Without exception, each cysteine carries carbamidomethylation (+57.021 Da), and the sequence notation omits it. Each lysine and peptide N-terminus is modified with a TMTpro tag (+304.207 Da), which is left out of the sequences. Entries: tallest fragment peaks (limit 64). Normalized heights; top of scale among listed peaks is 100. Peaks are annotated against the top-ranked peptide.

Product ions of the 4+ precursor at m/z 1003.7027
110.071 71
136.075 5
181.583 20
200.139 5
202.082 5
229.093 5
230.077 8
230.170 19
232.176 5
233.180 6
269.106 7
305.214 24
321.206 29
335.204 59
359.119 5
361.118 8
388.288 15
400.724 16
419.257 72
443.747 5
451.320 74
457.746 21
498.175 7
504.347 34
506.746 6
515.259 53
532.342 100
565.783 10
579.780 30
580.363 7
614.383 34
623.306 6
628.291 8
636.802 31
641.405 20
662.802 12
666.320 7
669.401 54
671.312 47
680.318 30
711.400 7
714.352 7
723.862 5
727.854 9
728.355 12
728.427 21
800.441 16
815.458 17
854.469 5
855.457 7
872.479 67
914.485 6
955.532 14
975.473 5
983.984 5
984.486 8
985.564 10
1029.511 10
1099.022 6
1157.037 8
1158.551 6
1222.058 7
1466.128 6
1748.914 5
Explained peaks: y(1) 451.320; y(2) 614.383; y(3) 728.427; y(4) 815.458; y(5) 872.479; y(6) 985.564; b(1) 419.257; b(2) 532.342; b(3) 669.401; b(3)(2+) 335.204; b(4) 800.441; b(4)(2+) 400.724; b(5) 914.485; b(5)(2+) 457.746; b(6) 1029.511; b(6)(2+) 515.259; b(7) 1158.551; b(7)(2+) 579.780; b(8)(2+) 636.802; b(9)(2+) 680.318; y(3)-NH3 711.400; y(5)-H2O 854.469; y(5)-NH3 855.457; y(15)-H3PO4(2+) 983.984; b(6)-NH3(2+) 506.746; b(8)-NH3(2+) 628.291; b(9)-H2O(2+) 671.312; b(10)-H2O(2+) 727.854; a(2) 504.347; a(3) 641.405; int NS 202.082; int NN 229.093; int ND 230.077; int HM 269.106; int NDE 359.119; int MND 361.118; int HMND 498.175; immonium H 110.071; immonium Y 136.075; cleaved tag 305.214; b(10)-H2O(2+) iso1 728.355; y(15)-H3PO4(2+) iso1 984.486
Suggested sequence: NIHMNDENSLMDNDGERNNS[Phospho]NNNIGSNYK
How sure: tentative
Other contenders: NIHMNDENS[Phospho]LMDNDGERNNSNNNIGSNYK (tentative)

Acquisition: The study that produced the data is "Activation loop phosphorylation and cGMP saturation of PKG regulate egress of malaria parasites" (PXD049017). Sample origin: Plasmodium falciparum 3D7. Conditions of this sample: strain: 3D7; material: schizonts; treatment: compound 2 for 2 h then washout for 15 min; extract: phosphopeptides (SMOAC TiO2 and Fe-NTA), high pH reversed-phase fraction; tmt mix: PKG-GFP control, pkg T695A and pkg T695E lines (rapamycin treated), 3 biological x 2 technical replicates; fraction: 4. Digestion protease: trypsin. Which instrument and fragmentation? Orbitrap Eclipse and HCD.